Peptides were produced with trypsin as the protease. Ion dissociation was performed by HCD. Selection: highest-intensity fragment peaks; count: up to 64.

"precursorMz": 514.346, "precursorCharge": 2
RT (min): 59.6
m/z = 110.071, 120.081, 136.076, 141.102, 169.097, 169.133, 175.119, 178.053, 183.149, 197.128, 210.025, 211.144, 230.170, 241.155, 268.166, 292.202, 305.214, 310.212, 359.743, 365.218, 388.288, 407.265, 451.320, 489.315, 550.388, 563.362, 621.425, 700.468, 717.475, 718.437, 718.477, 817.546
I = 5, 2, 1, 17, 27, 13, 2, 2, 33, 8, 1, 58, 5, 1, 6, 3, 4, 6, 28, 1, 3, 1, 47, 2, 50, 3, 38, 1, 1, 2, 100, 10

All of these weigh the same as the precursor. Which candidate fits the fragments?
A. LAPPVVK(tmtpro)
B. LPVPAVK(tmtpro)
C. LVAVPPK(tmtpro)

B
Totals of matched b and y ions: 2 for A, 9 for B and 1 for C.

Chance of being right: 98%
Assigned peaks: 718.48: y4 | 211.14: b2 | 550.39: y2 | 451.32: y1 | 621.43: y3 | 183.15: a2 | 359.74: y4++ | 169.10: int. PA | 141.10: int. PA-CO | 169.13: int. PV-CO | 817.55: y5 | 197.13: int. PV | 310.21: b3 | 268.17: int. VPA | 305.21: cleaved tag | 292.20: b3-H2O | 700.47: y4-H2O | 407.27: b4 | 365.22: int. PVPA